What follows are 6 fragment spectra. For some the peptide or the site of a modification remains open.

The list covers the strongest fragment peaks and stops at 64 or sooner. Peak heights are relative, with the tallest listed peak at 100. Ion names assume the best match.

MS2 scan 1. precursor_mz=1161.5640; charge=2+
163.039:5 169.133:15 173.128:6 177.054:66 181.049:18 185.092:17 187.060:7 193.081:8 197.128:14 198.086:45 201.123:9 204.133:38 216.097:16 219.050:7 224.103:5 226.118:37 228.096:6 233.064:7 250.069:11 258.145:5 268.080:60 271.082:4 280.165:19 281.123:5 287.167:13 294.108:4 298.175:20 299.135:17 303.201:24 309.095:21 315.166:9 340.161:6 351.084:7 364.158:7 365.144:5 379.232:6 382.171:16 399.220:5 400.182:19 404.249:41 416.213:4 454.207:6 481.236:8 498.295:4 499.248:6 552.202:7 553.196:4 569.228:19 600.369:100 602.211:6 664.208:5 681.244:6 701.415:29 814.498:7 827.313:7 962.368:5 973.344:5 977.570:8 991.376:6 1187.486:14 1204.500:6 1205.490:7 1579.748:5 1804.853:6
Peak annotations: b3-H2O = 198.086; y2 = 204.133; b3 = 216.097; int. SAV = 258.145; int. TPV-H2O = 280.165; int. TPV = 298.175; y3 = 303.201; b4 = 315.166; int. VTTP = 399.220; y4 = 404.249; b5 = 416.213; b6-H2O = 499.248; y6 = 600.369; y7 = 701.415; y8 = 814.498; y9 = 977.570; y14 = 1579.748; y16 = 1804.853
Putative IDs:
1) GSAVTTPQN[+0.9840]NDEEYLTPVTVGK with an M+1 precursor - toss-up, 45%
2) GSAVTTPQNN[+0.9840]DEEYLTPVTVGK with an M+1 precursor - toss-up, 40%

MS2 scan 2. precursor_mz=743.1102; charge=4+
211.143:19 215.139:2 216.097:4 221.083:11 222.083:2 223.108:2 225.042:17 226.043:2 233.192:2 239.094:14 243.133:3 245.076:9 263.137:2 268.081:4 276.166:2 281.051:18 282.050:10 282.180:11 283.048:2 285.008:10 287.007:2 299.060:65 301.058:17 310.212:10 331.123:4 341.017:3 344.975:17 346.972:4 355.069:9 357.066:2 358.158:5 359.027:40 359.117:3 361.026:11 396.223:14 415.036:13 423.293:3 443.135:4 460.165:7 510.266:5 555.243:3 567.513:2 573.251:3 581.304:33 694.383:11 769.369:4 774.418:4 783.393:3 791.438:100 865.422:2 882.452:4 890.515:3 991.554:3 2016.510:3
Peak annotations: b2 = 216.097; y2 = 276.166; int. PIA = 282.180; int. PLV = 310.212; b3 = 331.123; int. DEL = 358.158; int. NDE = 359.117; y7²⁺ = 396.223; int. LPLV = 423.293; b4-NH3 = 443.135; b4 = 460.165; y4 = 510.266; b5-H2O = 555.243; b5 = 573.251; y5 = 581.304; y6 = 694.383; y7-NH3 = 774.418; b7 = 783.393; y7 = 791.438; b8-NH3 = 865.422; b8 = 882.452; y8 = 890.515; y9 = 991.554
Putative IDs:
1) TNDELPLVISNSYGDDEDTVPIAYATR with an M+1 precursor - very likely, 95%
Mods: none
Calculated mass: 2967.3985 Da

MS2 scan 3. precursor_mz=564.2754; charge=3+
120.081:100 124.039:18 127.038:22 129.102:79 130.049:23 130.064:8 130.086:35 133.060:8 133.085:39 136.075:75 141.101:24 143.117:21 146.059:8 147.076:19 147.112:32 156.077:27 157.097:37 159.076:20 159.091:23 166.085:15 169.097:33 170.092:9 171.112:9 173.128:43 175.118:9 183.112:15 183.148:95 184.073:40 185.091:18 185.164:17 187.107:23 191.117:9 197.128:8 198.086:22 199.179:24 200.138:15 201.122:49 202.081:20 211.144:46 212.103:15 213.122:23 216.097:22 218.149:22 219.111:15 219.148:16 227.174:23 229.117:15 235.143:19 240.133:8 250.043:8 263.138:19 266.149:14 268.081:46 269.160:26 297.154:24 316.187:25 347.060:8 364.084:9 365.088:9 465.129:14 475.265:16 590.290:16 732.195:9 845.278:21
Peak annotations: imm(F) = 120.081; a2 = 129.102; y1-NH3 = 130.086; y1 = 147.112; b2 = 157.097; imm(W) = 159.091; int. GGT-H2O = 198.086; y2-H2O = 200.138; y2-NH3 = 201.122; int. GGT = 216.097; y2 = 218.149; b4-H2O = 297.154; y4 = 475.265; y5 = 590.290
Putative IDs:
1) VGGTVTTSNHFN[+0.9840]AWAK - likely, 80%
2) none of these - long shot, 20%

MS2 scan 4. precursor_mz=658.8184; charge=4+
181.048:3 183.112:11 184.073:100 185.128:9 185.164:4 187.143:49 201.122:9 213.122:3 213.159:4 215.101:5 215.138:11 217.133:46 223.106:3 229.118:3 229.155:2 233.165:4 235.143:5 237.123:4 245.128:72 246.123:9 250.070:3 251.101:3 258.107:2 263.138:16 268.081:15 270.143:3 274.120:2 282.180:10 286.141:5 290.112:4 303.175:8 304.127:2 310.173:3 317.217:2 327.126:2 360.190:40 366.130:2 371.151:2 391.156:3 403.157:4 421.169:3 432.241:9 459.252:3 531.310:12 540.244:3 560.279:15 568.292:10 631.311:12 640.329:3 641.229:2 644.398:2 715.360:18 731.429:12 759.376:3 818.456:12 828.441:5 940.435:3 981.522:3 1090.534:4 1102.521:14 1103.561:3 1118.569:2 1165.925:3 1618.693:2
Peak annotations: b2 = 185.128; y2-NH3 = 229.155; y3 = 317.217; y4 = 432.241; y5 = 531.310; y6 = 644.398; y7 = 731.429; y15²⁺ = 759.376; y8 = 818.456; y9 = 981.522
Putative IDs:
1) ALYSDAATGTYSSSSSTYSSIVDAVK with an M+1 precursor - very likely, 90%
Mods: none
Calculated mass: 2630.2235 Da

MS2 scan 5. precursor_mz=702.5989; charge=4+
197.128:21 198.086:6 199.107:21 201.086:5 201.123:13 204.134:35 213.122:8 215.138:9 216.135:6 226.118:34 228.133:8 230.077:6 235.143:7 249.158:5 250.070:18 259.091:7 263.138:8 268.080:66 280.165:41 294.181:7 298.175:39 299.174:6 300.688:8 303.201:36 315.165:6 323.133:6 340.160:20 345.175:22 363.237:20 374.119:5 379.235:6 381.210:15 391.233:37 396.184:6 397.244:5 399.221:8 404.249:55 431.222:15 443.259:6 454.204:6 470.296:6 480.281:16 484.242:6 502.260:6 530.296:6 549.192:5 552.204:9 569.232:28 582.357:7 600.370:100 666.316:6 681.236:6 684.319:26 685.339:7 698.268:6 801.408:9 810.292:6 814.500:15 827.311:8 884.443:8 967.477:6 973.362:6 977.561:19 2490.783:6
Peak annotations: b2 = 201.086; y2 = 204.134; int. TPV-H2O = 280.165; int. TPV = 298.175; y6²⁺ = 300.688; y3 = 303.201; int. GSAV = 315.165; int. PQN = 340.160; int. DEE = 374.119; int. PVTV = 397.244; int. VTTP = 399.221; y4 = 404.249; int. PQNN = 454.204; y9-H2O²⁺ = 480.281; b11²⁺ = 502.260; int. PQNND = 569.232; y6-H2O = 582.357; y6 = 600.370; int. PQNNDE = 698.268; b9 = 801.408; y8 = 814.500; b10-H2O = 884.443; y9 = 977.561
Putative IDs:
1) EAASKGSAVTTPQNNDEEYLTPVTVGK with an M+1 precursor - likely, 80%
2) EAASKGSAVTTPQNN[+0.9840]DEEYLTPVTVGK - long shot, 5%
3) EAASKGSAVTTPQN[+0.9840]NDEEYLTPVTVGK - long shot, 5%
Either deamidation, or the instrument picked a heavier isotope.

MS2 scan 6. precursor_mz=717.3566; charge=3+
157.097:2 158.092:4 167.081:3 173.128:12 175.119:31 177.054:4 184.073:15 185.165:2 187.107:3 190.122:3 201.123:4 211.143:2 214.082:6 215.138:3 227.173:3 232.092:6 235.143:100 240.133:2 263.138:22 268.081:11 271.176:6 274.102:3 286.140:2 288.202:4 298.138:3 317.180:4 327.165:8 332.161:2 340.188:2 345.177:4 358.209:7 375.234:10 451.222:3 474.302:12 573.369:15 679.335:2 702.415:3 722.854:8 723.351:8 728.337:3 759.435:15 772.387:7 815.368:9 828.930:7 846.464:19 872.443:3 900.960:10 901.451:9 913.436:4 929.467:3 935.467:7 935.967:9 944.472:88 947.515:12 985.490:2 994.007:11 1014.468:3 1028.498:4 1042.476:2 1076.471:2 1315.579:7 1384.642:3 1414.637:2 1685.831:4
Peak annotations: no ion series assigned
Putative IDs: no reliable match

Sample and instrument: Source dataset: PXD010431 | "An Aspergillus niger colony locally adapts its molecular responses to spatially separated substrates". Sample source (organism): Aspergillus niger. The sample: extract: tryptic peptides. The digestion used trypsin. Measurements were performed with Q Exactive as the instrument.